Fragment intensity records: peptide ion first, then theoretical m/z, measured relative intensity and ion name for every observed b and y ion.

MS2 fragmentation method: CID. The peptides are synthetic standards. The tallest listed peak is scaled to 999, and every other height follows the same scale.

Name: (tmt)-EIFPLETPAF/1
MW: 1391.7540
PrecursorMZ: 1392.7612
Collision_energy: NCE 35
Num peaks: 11
472.2969 130 b2
619.3653 450 b3
716.4180 60 b4
774.4033 110 y7
829.5021 220 b5
921.4716 80 y8
958.5447 759 b6
1034.5557 20 y9
1059.5924 999 b7
1156.6451 20 b8
1227.6823 270 b9

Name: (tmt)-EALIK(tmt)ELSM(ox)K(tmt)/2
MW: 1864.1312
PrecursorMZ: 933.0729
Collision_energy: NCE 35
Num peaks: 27
359.2128 250 b1
376.2757 350 y1
430.2499 260 b2
507.3416 50 b5^2+
523.3112 100 y2
543.3340 509 b3
571.8629 90 b6^2+
605.3675 110 y6^2+
610.3431 200 y3
628.4049 130 b7^2+
656.4180 450 b4
661.9095 110 y7^2+
671.9210 120 b8^2+
718.4515 90 y8^2+
723.4272 400 y4
745.4387 90 b9^2+
753.9701 999 y9^2+
852.4698 290 y5
1013.6760 519 b5
1142.7185 739 b6
1209.7277 450 y6
1255.8026 669 b7
1322.8118 250 y7
1342.8346 380 b8
1435.8959 80 y8
1489.8700 180 b9
1506.9330 190 y9

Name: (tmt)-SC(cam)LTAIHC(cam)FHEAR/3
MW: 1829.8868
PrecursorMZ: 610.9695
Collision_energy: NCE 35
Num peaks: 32
175.1190 79 y1
246.1561 314 y2
256.6324 11 y4^2+
317.2022 22 b1
330.1666 34 y5^2+
375.1987 112 y3
410.1819 67 y6^2+
477.2329 303 b2
478.7114 550 y7^2+
506.7760 326 b7^2+
512.2576 225 y4
535.2534 270 y8^2+
570.7720 123 y9^2+
586.7913 247 b8^2+
590.3170 999 b3
621.2958 56 y10^2+
659.3260 382 y5
660.3255 213 b9^2+
677.8379 34 y11^2+
691.3646 56 b4
728.8550 270 b10^2+
757.8532 45 y12^2+
762.4017 550 b5
793.3763 864 b11^2+
819.3566 606 y6
828.8948 449 b12^2+
875.4858 550 b6
956.4155 337 y7
1012.5447 22 b7
1069.4996 11 y8
1140.5367 11 y9
1172.5753 22 b8

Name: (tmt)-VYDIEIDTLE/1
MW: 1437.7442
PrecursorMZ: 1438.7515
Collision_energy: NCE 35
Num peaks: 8
492.3019 50 b2
607.3289 549 b3
720.4130 220 b4
849.4556 639 b5
962.5396 420 b6
1077.5665 999 b7
1178.6143 390 b8
1291.6982 430 b9

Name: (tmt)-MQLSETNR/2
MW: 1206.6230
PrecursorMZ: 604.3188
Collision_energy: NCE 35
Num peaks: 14
175.1190 186 y1
289.1619 93 y2
360.1878 70 y6^2+
361.2107 372 b1
390.2096 720 y3
424.2170 46 y7^2+
489.2693 743 b2
519.2521 93 y4
689.3854 418 b4
719.3682 256 y6
818.4280 999 b5
847.4268 534 y7
919.4756 372 b6
1033.5186 441 b7

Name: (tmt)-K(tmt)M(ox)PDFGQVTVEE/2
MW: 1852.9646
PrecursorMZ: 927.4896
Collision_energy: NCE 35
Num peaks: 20
277.1030 20 y2
477.2191 10 y4
576.2875 40 y5
587.4281 120 b1
639.8495 280 b7^2+
689.3837 420 b8^2+
734.4635 110 b2
739.9075 400 b9^2+
761.3676 30 y7
789.4417 450 b10^2+
831.5163 20 b3
853.9630 999 b11^2+
908.4360 90 y8
946.5432 190 b4
1093.6116 40 b5
1120.5157 60 y10
1150.6331 30 b6
1267.5511 30 y11
1278.6917 40 b7
1377.7601 60 b8

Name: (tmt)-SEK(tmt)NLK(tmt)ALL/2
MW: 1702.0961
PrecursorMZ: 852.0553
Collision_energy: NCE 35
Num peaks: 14
446.2448 30 b2
629.4366 140 y7^2+
673.4810 70 y4
693.9579 50 y8^2+
694.4474 529 b6^2+
729.9660 809 b7^2+
786.5651 999 y5
803.5027 50 b3
900.6080 40 y6
917.5457 50 b4
1030.6298 50 b5
1257.8658 40 y7
1386.9084 10 y8
1387.8876 20 b6

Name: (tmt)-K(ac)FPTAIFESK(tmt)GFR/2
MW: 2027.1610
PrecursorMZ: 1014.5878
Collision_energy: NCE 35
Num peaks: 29
379.2088 20 y3
400.2757 529 b1
547.3442 450 b2
642.3691 20 y9^2+
644.3969 20 b3
692.8929 10 y10^2+
736.4667 50 y4
741.4193 130 y11^2+
745.4446 90 b4
814.9536 310 y12^2+
816.4817 200 b5
823.4988 400 y5
825.4870 50 b10^2+
853.9977 50 b11^2+
927.5319 130 b12^2+
929.5658 180 b6
952.5413 90 y6
1076.6342 70 b7
1099.6097 260 y7
1205.6768 200 b8
1212.6938 160 y8
1283.7310 120 y9
1292.7089 20 b9
1384.7786 60 y10
1481.8314 999 y11
1628.8998 460 y12
1649.9667 20 b10
1706.9882 10 b11
1854.0565 70 b12

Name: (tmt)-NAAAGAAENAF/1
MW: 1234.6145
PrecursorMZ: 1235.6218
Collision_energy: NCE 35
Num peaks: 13
344.2131 20 b1
415.2502 160 b2
486.2874 330 b3
557.3245 360 b4
614.3459 370 b5
685.3831 599 b6
750.3417 10 y8
756.4202 480 b7
821.3788 10 y9
885.4628 689 b8
892.4159 10 y10
999.5057 849 b9
1070.5428 999 b10

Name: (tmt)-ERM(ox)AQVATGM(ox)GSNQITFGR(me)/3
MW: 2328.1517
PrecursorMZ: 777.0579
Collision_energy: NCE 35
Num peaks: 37
246.1561 10 y2
359.2128 30 b1
393.2245 20 y3
431.2261 10 b5^2+
480.7603 30 b6^2+
494.2722 50 y4
515.3139 20 b2
516.2789 50 b7^2+
566.8027 30 b8^2+
570.7770 20 y10^2+
595.3135 30 b9^2+
599.2877 10 y11^2+
607.3562 40 y5
649.8115 40 y12^2+
662.3493 30 b3
668.8312 30 b10^2+
685.3301 50 y13^2+
697.3419 50 b11^2+
733.3864 40 b4
734.8643 999 y14^2+
797.8794 20 b13^2+
798.8936 20 y15^2+
834.4121 10 y16^2+
849.4577 50 y7
861.4450 40 b5
918.4507 40 b15^2+
936.4897 40 y8
960.5134 30 b6
968.9745 30 b16^2+
985.9804 40 y18^2+
993.5112 70 y9
1031.5505 10 b7
1042.5088 20 b17^2+
1071.0195 60 b18^2+
1132.5983 20 b8
1197.5681 20 y11
1298.6157 20 y12

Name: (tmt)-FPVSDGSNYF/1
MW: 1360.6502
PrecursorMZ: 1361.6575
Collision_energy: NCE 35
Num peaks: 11
377.2386 10 b1
474.2914 40 b2
573.3598 180 b3
660.3918 100 b4
775.4188 999 b5
789.3050 40 y7
832.4402 60 b6
919.4723 110 b7
985.4261 480 y9
1033.5151 390 b8
1196.5785 529 b9